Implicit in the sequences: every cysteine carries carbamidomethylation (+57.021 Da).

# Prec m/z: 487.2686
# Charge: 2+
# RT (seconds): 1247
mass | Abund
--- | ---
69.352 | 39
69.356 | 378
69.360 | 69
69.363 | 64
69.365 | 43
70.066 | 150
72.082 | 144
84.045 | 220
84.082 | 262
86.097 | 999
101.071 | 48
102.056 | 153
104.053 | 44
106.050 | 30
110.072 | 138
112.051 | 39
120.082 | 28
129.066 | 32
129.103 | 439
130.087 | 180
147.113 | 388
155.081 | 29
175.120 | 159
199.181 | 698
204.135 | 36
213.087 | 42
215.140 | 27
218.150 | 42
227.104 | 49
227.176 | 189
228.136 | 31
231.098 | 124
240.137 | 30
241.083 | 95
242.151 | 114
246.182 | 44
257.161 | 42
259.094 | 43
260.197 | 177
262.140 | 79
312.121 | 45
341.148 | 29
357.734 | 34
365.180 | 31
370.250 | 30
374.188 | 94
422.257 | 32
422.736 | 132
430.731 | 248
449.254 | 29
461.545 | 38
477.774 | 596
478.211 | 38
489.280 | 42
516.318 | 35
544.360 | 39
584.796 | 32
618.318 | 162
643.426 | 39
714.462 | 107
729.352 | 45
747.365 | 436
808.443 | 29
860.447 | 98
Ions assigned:
- E-H2O immonium, 84.045
- K-NH3 immonium, 84.082
- L/I immonium, 86.097
- E immonium, 102.056
- y1-H2O, 129.103
- y1-NH3, 130.087
- y1, 147.113
- a2, 199.181
- y2, 204.135
- b2, 227.176
- int. EE-CO, 231.098
- int. EE-H2O, 241.083
- int. EE, 259.094
- y6-H2O(2+), 365.180
- y6(2+), 374.188
- y7(2+), 430.731
- y4, 489.280
- y5, 618.318
- y6-H2O, 729.352
- y6, 747.365
- y7, 860.447
Proposed peptide: LLEEERGK, probability 0.85; ILEEERGK, probability 0.10
PTMs: none | Molecular formula: C41H72N12O15 | Monoisotopic mass: 972.5240 Da | Precursor mass error: -1.4 ppm | Matched intensity: 59% | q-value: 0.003 | Residues the ladder does not order: E5-R6

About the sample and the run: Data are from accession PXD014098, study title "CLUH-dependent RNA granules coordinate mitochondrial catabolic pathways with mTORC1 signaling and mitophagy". The material is from Mus musculus. Proteins extracted in 4% SDS, acetone precipitated, reduced/alkylated, LysC/trypsin digested, SDB-RPS StageTip desalted; Easy nLC 1000 with 50 cm C18 column, 240 min gradient, Q Exactive Plus DDA top10 HCD; MaxQuant LFQ. Conditions of this sample: material: primary hepatocytes; genotype: liver-specific Cluh knockout. The proteins were cleaved with trypsin. The technique used to fragment the peptides was HCD.